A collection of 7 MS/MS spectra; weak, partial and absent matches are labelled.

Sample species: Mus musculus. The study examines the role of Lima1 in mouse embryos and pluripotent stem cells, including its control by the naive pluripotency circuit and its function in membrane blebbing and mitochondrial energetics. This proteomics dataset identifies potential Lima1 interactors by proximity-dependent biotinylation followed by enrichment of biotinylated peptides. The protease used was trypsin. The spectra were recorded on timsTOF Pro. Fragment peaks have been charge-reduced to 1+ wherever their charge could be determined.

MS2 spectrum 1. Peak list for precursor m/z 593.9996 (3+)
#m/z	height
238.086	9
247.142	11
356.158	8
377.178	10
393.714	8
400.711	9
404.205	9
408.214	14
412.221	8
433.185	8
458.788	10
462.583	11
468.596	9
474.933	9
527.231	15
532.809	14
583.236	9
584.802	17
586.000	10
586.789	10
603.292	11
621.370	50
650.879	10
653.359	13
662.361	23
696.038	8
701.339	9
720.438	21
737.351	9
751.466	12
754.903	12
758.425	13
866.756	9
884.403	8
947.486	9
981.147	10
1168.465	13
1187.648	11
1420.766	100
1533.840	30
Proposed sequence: FVLPHTDHLVGYIIR
Estimated confidence: 0.90
Alternatives: none close
Error: -3.5 ppm | Intensity explained: 46% | Cleavages seen: 5 of 14 | Observed mass: 1778.977 Da
Annotated peaks:
247.142	b2
621.370	y5
653.359	y11-H2O 2+
662.361	y11 2+
701.339	int PHTDHL
720.438	y6
758.425	y13-H2O 2+
1420.766	y12
1533.840	y13

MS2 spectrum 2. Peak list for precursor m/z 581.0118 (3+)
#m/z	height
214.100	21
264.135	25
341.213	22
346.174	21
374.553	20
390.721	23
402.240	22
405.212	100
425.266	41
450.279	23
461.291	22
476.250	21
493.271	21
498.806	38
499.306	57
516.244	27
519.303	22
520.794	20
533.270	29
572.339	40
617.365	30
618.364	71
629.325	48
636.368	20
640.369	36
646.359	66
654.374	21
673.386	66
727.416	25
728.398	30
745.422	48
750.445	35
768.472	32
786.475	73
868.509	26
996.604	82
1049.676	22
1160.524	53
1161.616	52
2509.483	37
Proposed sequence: GALQYLVPILTQTLT[-18.0106]K
Estimated confidence: 0.40
Alternatives: GALQYLVPILTQT[-18.0106]LTK [0.35]; GALQYLVPILT[-18.0106]QTLTK [0.10]
Same sequence; the site is what is uncertain.
Observed mass: 1740.014 Da
Annotated peaks, taking the likeliest candidate:
405.212	int LQY
450.279	y8 2+
476.250	int ALQY
498.806	y9 2+
516.244	b5-NH3
533.270	b5
572.339	y5
629.325	b6-NH3
646.359	b6
673.386	y6
727.416	b7-H2O
728.398	b7-NH3
745.422	b7
750.445	y13 2+
786.475	y7
996.604	y9

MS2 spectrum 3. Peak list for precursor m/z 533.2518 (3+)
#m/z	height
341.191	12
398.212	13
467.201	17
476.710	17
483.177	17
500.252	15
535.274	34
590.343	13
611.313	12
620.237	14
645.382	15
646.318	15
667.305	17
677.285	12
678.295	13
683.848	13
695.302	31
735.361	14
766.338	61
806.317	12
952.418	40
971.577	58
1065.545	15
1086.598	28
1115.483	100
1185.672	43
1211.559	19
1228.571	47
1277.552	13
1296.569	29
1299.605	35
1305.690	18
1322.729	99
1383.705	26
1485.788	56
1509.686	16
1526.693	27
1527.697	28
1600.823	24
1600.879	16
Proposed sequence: AGST[-18.0106]ALYWAC[+57.0215]HGGHK
Estimated confidence: 0.50
Alternatives: AGS[-18.0106]TALYWAC[+57.0215]HGGHK [0.35]
Same sequence; the site is what is uncertain.
Observed mass: 1596.734 Da
Annotated peaks, taking the likeliest candidate:
341.191	y3
398.212	y4
476.710	y8 2+
535.274	y5
646.318	b7
695.302	y6
766.338	y7
952.418	y8
1115.483	y9
1228.571	y10
1296.569	b13-H2O
1299.605	y11
1509.686	y14-NH3
1526.693	y14
1527.697	y14 M+1

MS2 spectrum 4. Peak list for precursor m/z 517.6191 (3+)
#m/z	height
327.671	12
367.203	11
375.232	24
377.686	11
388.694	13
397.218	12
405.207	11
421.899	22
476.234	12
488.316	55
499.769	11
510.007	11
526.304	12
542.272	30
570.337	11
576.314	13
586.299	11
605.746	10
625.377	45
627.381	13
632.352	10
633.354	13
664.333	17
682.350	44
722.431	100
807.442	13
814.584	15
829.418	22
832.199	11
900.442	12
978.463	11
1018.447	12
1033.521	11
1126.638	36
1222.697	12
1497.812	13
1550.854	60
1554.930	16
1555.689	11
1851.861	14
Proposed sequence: SSLHGSLFPHLSLR
Estimated confidence: 0.99
Alternatives: none close
Error: -0.7 ppm | Intensity explained: 45% | Cleavages seen: 7 of 13 | Observed mass: 1549.835 Da
Annotated peaks:
375.232	y3
488.316	y4
526.304	y9-H2O 2+
625.377	y5
632.352	y11 2+
664.333	b7-H2O
682.350	b7
722.431	y6
829.418	b8
1126.638	y10

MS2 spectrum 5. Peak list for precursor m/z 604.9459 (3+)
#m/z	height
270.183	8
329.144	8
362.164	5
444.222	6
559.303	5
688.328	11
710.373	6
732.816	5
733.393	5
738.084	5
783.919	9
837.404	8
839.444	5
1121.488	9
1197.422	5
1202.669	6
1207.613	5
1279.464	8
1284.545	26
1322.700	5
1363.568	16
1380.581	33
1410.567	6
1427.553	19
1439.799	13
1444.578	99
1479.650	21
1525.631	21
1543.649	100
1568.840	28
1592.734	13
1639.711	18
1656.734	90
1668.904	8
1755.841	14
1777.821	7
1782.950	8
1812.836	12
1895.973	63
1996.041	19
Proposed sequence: GVLVC[+57.0215]YM[+15.9949]HNHNHSTK
Estimated confidence: 0.70
Alternatives: none close
Observed mass: 1811.816 Da
Annotated peaks:
270.183	b3
837.404	y7
1121.488	y9
1284.545	y10
1380.581	y11-CH4SO
1427.553	y11-NH3
1444.578	y11
1479.650	y12-CH4SO
1525.631	y12-H2O
1543.649	y12
1592.734	y13-CH4SO
1639.711	y13-NH3
1656.734	y13

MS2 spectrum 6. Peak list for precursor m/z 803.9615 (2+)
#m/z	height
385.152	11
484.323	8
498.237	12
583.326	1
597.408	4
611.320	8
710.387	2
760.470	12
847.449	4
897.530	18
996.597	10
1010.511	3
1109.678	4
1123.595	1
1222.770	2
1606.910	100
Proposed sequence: C[+39.9949]LQLIVHYIPVIR
Estimated confidence: 0.70
Alternatives: none close
Observed mass: 1605.908 Da
Annotated peaks:
385.152	b3
484.323	y4
498.237	b4
583.326	a5
597.408	y5
611.320	b5
710.387	b6
760.470	y6
847.449	b7
897.530	y7
996.597	y8
1010.511	b8
1109.678	y9
1123.595	b9
1222.770	y10
1606.910	precursor

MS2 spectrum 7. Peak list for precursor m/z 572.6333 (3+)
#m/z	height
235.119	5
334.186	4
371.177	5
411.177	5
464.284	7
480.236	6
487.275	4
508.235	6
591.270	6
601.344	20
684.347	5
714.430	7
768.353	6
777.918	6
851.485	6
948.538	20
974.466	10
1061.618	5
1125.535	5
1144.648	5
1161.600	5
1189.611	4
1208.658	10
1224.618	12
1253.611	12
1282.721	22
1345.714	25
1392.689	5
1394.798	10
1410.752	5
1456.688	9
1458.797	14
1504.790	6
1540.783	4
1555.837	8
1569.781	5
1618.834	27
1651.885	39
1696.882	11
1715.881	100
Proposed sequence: PC[+57.0215]LHM[+15.9949]LPHLHFGLK
Estimated confidence: 0.99
Alternatives: none close
Error: -1.1 ppm | Intensity explained: 64% | Cleavages seen: 12 of 13 | Observed mass: 1714.878 Da
Annotated peaks:
371.177	b3
411.177	int C[+57.0215]LH
464.284	y4
480.236	a4
508.235	b4
591.270	b5-CH4SO
601.344	y5
714.430	y6
768.353	b6
851.485	y7
948.538	y8
1061.618	y9
1208.658	y10
1345.714	y11
1392.689	b12-CH4SO
1394.798	y12-CH4SO
1456.688	b12
1458.797	y12
1569.781	b13
1618.834	y13
1715.881	precursor